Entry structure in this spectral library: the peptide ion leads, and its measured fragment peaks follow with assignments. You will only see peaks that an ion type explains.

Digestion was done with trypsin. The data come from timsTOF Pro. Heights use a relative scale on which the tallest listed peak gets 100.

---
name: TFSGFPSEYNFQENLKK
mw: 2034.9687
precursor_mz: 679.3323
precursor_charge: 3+
mzs: [221.127, 249.123, 502.335, 522.237, 631.379, 739.861, 740.357, 759.436, 906.499, 1183.604, 1399.683, 1496.736, 1787.852]
intensities: [6, 5, 5, 6, 19, 11, 21, 12, 4, 7, 18, 100, 23]
assignment: ["a2", "b2", "y4", "b5-H2O", "y5", "y12-H2O++", "y12-NH3++", "y6", "y7", "y9", "y11", "y12", "y15"]
Reliability: 99%